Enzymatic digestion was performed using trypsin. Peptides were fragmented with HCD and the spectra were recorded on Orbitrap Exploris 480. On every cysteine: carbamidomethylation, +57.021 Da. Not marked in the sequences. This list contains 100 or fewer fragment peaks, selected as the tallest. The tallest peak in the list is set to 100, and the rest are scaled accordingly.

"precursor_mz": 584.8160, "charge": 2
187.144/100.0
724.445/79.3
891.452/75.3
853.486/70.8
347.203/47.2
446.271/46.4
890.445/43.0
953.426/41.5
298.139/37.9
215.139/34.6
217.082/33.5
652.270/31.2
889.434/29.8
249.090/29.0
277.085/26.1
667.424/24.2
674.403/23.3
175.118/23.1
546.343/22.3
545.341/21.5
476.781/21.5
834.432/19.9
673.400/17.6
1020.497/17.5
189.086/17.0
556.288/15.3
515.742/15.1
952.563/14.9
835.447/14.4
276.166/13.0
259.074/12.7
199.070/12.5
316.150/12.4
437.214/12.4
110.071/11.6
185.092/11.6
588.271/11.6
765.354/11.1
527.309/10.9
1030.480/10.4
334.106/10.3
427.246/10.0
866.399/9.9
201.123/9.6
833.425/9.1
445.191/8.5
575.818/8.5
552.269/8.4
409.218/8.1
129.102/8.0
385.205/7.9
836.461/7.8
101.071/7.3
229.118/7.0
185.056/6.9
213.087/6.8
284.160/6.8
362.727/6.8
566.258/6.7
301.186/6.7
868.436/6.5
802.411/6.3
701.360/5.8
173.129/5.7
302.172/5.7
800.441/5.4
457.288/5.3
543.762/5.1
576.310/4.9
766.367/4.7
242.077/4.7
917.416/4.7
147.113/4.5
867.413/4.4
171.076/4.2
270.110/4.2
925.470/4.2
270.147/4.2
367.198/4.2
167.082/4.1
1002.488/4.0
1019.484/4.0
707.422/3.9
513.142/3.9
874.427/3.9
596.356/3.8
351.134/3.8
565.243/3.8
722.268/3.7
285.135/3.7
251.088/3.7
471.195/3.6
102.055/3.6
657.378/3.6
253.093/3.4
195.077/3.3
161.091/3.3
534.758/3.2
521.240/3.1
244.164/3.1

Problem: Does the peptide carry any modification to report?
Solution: No, nothing to report.

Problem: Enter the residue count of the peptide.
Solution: 11 amino acid residues.

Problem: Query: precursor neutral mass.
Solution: 1167.617 Da, calculated as (m/z − 1.00728) × 2.

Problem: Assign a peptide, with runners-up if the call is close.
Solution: {"DTVEGPIRGPK": "99%"}

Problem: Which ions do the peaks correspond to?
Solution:
y1	147.113
y2	244.164
y3	301.186
y4	457.288
y6	667.424
y7	724.445
y7²⁺	362.727
y8	853.486
y8²⁺	427.246
y9	952.563
y9²⁺	476.781
y10²⁺	527.309
b2	217.082
b3	316.150
b4	445.191
b9	925.470
y1-H2O	129.102
y3-NH3	284.160
y7-NH3	707.422
y8-NH3	836.461
b2-H2O	199.070
b3-H2O	298.139
a2	189.086
precursor-H2O²⁺	575.818
precursor-NH3²⁺	576.310
immonium E	102.055

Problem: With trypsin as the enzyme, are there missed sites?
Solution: 1 left uncut: after R8.

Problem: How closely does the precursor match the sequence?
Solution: That is an error of -6.3 ppm, since the calculated m/z is 584.8197.

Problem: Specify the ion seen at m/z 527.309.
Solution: The ion observed at m/z 527.309 is y10²⁺. It represents the last 10 residues (TVEGPIRGPK), charge 2+.